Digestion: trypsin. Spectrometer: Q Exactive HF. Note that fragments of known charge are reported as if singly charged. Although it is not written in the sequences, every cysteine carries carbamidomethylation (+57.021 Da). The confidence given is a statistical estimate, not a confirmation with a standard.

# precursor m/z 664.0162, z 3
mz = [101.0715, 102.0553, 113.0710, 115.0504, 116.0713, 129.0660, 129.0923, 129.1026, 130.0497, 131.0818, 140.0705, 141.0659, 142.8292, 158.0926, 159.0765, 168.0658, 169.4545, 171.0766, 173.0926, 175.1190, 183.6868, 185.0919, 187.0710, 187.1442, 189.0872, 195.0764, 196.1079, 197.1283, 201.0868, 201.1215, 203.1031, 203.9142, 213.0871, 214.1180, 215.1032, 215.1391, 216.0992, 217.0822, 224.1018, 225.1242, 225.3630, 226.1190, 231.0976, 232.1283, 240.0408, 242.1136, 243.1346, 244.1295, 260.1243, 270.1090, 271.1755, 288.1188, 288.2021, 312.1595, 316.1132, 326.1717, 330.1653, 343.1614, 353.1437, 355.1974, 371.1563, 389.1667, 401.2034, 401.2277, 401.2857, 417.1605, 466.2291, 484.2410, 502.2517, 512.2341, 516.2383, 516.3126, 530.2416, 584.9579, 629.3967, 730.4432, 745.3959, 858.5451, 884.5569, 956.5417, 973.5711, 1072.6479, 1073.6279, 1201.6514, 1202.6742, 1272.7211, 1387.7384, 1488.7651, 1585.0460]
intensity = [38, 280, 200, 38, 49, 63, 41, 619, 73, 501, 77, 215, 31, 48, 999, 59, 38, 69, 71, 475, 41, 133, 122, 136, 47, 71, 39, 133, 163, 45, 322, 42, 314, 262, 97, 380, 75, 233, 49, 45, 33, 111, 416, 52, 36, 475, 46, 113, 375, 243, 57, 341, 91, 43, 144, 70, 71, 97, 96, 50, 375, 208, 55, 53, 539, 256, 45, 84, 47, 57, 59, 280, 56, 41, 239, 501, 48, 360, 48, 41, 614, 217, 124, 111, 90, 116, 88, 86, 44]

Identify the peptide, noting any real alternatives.
  TGTEITDAEVDKTIDILR [0.99]

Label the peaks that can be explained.
imm E: 102.0553
a2: 131.0818
b2-H2O: 141.0659
y1-NH3: 158.0926
b2: 159.0765
int. AE-CO: 173.0926
y1: 175.1190
int. DA: 187.0710
int. IT-CO: 187.1442
int. TD-CO: 189.0872
int. IT-H2O: 197.1283
int. AE: 201.0868
int. TE-CO: 203.1031
int. TE-H2O: 213.0871
int. VD: 215.1032
int. IT: 215.1391
int. TD: 217.0822
int. EI-H2O: 225.1242
int. TE: 231.0976
a3: 232.1283
b3-H2O: 242.1136
int. EI: 243.1346
int. DK: 244.1295
b3: 260.1243
int. GTE-H2O: 270.1090
y2-NH3: 271.1755
int. GTE: 288.1188
y2: 288.2021
int. DAE: 316.1132
int. ITD: 330.1653
b4-H2O: 371.1563
b4: 389.1667
int. GTEI: 401.2034
y3: 401.2857
int. TDAE: 417.1605
b5-H2O: 484.2410
b5: 502.2517
y4: 516.3126
y5: 629.3967
y6: 730.4432
y7: 858.5451
y8-NH3: 956.5417
y8: 973.5711
y9: 1072.6479
y11: 1272.7211
y12: 1387.7384
y13: 1488.7651

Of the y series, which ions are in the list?
y1, y2, y3, y4, y5, y6, y7, y8, y9, y11, y12 and y13.

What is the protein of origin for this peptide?
Trigger factor (tig, Q0KBK5), residues 129 to 146.